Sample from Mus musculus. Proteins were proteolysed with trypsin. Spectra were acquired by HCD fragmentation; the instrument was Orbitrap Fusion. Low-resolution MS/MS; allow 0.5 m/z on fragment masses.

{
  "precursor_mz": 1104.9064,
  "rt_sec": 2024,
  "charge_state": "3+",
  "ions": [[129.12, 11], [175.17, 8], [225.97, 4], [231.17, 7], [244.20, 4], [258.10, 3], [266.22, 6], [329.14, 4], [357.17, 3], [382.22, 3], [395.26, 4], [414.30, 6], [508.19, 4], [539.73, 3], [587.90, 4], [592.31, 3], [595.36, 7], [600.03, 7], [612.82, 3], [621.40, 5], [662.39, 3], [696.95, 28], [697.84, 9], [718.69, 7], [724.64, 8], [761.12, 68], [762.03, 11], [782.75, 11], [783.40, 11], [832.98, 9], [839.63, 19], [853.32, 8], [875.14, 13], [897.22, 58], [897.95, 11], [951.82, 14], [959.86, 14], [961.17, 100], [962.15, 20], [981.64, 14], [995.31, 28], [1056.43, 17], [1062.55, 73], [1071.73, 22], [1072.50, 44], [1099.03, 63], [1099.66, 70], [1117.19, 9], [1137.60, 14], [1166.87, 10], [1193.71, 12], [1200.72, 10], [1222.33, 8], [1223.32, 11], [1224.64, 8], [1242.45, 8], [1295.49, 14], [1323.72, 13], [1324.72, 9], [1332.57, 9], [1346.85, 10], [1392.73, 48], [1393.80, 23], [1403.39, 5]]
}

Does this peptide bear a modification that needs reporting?
No modifications to list.

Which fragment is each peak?
y1 = 175.17 | b2 = 266.22 | b3 = 395.26 | b4 = 508.19 | y4 = 595.36 | y10^2 = 612.82 | b5 = 621.40 | b11^2 = 662.39 | y13^2 = 761.12 | b13^2 = 783.40 | b14^2 = 839.63 | y6 = 853.32 | y15^2 = 875.14 | b15^2 = 897.22 | b16^2 = 961.17 | y7 = 981.64 | y27^3 or y8-H2O = 1062.55 | prec-H2O^3 = 1099.03 | b20^2 = 1117.19 | y9 = 1137.60 | b21^2 = 1166.87 | y10 = 1224.64 | b23^2 = 1295.49 | b11 = 1323.72 | b11+i = 1324.72 | y23^2 = 1346.85 | y12 = 1392.73 | y12+i = 1393.80 | y24^2 = 1403.39

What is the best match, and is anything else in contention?
KHELLNSTREDLQLDKPASGVKEEWYAR
ID confidence: 99%

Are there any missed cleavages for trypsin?
The number of missed sites is 3: after K1, R9 and K22.

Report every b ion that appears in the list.
b2, b3, b4, b5, b11, b13, b14, b15, b16, b20, b21 and b23.

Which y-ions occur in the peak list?
y1, y4, y6, y7, y9, y10, y12, y13, y15, y23 and y24.